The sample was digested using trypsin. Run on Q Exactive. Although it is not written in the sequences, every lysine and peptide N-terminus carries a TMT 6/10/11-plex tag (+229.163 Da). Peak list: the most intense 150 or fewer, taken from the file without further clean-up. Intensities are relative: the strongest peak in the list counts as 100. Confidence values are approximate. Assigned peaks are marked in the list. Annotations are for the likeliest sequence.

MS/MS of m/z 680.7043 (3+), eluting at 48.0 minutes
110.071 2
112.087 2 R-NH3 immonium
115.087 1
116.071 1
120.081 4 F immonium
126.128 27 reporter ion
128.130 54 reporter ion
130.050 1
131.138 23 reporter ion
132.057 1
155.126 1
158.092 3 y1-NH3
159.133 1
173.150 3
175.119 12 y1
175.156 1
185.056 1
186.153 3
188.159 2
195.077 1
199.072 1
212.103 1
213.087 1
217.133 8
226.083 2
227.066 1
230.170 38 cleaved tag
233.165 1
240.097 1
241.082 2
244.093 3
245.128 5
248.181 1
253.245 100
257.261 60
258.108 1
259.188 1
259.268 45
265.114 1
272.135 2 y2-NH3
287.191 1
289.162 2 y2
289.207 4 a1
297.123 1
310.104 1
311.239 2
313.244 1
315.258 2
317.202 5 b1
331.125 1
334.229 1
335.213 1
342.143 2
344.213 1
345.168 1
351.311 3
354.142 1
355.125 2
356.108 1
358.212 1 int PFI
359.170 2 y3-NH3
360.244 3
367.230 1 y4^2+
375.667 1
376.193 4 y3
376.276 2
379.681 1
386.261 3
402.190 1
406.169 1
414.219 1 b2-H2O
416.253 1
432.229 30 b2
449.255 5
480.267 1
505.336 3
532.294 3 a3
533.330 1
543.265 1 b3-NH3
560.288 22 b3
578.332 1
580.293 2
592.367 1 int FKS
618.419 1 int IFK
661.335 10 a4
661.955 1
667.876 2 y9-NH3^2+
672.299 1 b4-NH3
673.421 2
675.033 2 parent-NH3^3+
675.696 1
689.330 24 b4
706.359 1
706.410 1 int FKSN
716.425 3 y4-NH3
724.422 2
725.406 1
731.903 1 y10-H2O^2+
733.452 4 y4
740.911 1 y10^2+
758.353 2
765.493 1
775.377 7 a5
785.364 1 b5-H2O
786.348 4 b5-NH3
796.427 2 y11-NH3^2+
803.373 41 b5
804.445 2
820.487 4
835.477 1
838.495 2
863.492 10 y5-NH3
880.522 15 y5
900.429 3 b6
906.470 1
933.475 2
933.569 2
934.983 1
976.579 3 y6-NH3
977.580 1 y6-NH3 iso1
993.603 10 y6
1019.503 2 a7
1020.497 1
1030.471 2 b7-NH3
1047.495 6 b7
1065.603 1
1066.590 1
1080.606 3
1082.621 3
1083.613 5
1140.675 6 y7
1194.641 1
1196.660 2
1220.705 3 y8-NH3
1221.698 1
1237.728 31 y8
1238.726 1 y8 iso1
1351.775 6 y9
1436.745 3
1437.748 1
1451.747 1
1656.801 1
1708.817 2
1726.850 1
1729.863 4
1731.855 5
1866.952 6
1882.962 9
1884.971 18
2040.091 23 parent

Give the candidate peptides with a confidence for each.
SDQENPFIFKSNR, 0.99